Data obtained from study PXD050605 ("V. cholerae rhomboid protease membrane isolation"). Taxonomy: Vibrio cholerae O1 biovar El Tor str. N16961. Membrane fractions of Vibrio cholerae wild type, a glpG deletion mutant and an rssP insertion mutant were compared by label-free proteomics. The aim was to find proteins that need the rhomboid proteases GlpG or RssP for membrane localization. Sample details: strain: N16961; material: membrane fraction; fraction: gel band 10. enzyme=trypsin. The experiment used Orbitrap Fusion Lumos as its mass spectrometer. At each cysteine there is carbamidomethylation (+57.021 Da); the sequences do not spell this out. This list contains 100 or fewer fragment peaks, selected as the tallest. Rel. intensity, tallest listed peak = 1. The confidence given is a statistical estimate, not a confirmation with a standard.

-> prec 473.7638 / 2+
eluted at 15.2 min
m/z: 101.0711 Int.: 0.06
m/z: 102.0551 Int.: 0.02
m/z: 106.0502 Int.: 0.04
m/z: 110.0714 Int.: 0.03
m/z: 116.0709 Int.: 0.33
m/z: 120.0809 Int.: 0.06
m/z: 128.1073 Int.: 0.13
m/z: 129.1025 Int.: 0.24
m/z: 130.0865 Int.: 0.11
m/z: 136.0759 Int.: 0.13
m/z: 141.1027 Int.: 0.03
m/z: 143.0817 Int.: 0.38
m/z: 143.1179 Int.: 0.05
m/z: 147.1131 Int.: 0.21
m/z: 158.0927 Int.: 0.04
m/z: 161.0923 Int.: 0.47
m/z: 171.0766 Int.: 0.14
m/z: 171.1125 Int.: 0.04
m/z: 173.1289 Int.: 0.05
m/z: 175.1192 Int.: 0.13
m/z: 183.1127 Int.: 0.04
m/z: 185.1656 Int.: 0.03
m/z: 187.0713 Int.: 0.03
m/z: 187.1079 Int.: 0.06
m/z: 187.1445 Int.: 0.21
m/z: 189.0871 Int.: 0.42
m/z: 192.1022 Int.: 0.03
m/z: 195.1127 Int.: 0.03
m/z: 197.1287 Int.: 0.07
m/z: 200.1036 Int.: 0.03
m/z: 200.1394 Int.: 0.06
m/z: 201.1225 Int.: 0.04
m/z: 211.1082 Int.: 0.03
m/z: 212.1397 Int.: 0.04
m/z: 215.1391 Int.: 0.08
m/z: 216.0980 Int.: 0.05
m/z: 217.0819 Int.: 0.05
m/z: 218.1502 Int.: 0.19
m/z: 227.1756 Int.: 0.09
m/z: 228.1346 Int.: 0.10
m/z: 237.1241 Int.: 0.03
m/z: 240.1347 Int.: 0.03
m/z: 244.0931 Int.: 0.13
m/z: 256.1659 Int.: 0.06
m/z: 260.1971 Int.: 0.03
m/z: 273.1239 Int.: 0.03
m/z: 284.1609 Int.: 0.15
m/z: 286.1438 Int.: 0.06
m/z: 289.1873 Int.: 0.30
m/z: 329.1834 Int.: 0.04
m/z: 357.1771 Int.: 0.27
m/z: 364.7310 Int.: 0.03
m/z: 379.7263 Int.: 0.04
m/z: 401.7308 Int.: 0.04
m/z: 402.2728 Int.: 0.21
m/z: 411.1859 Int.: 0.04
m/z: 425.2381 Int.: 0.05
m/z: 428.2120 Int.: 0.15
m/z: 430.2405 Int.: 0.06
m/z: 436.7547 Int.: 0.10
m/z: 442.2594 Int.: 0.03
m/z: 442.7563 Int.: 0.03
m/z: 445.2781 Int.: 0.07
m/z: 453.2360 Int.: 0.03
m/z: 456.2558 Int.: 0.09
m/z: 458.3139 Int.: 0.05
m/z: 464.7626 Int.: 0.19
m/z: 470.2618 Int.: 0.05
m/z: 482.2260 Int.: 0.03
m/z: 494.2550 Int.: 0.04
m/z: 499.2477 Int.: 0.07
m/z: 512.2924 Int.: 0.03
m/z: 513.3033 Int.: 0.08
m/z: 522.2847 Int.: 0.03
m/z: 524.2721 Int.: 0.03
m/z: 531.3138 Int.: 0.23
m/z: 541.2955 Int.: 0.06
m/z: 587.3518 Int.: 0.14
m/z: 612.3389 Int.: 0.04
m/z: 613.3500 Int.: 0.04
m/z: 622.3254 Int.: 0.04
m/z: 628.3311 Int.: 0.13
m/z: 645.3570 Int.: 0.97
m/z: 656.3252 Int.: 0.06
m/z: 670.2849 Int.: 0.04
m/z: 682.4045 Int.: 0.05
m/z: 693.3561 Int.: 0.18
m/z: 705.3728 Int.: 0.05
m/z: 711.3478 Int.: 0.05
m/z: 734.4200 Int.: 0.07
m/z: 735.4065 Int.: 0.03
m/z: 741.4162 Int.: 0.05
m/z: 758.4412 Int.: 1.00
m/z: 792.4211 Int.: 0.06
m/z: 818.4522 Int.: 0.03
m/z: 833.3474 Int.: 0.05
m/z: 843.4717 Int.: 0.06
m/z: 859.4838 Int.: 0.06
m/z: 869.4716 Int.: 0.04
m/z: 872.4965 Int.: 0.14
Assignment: STLNELAAK [0.99]
Formula: C40H71N11O15; Precursor mass error: -0.1 ppm; Matched intensity: 64%; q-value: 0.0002; Protein match: Protease, insulinase family/protease, insulinase family (VC_0554, Q9KUG7); Protein positions: 908-916; Species: Vibrio cholerae; Precursor neutral mass: 945.513 Da; Order not shown by the fragments: none
Peak annotations:
102.0551,imm(E)
129.1025,y1-18
130.0865,y1-17
143.0817,int(AA)
147.1131,y1
161.0923,a2
171.0766,b2-18
187.1445,int(TL-28)
189.0871,b2
197.1287,int(TL-18)
200.1394,y2-18
201.1225,y2-17
215.1391,int(TL)
216.0980,int(NE-28)
218.1502,y2
228.1346,int(LN)
244.0931,int(NE)
256.1659,int(LAA)
284.1609,b3-18
289.1873,y3
329.1834,int(TLN)
357.1771,int(LNE)
379.7263,y7^2+
402.2728,y4
428.2120,int(NELA)
464.7626,precursor-18^2+
470.2618,int(LNEL)
513.3033,y5-18
531.3138,y5
628.3311,y6-17
645.3570,y6
741.4162,y7-17
758.4412,y7
859.4838,y8